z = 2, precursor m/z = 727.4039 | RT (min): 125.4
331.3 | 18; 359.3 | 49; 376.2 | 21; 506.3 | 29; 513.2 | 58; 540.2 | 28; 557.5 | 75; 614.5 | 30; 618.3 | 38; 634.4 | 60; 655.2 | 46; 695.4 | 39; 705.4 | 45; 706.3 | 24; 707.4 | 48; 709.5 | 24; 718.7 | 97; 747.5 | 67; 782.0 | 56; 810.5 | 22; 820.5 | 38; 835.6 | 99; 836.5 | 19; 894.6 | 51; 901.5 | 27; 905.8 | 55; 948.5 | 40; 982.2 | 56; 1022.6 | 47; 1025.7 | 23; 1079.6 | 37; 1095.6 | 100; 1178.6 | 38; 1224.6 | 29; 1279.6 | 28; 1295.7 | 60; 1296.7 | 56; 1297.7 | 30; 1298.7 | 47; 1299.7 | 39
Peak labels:
y6: 707.4
y7: 820.5
y8: 948.5
y9: 1095.6
b1: 359.3
b2: 506.3
b3: 634.4
b4: 747.5
b5: 894.6
b6: 1022.6
b7: 1079.6
b8: 1178.6
b9: 1279.6
a1: 331.3
p-H2O^2: 718.7
Peptide: [+229.1629]-EFQLFQGVTR, probability 0.99
Modified residues: a TMT 6/10/11-plex tag on the N-terminus
Elemental formula: C64[13C]4H105N16[15N]O18
Calculated mass: 1452.7928 Da
Precursor mass error: +0.3 ppm
Matched intensity: 42%
Cleavages seen: 9 of 9
Observed mass: 1452.793 Da
Residues whose order the peaks leave open: none

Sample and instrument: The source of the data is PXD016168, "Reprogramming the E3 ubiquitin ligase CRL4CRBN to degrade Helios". The analysed material came from Homo sapiens. Experimental condition: run type: fraction series; strain: Jurkat; material: cells; health: T-cell acute lymphoblastic leukemia cell line; time: 4 hours; tmt channels: vehicle (DMSO) x3, ALV1 1 µM, ALV2 1 µM; fraction: 2. Peptides were generated by digestion with trypsin. Instrument and fragmentation method: Orbitrap Fusion Lumos, CID. Fragment masses are of low resolution, good to about 0.5 m/z.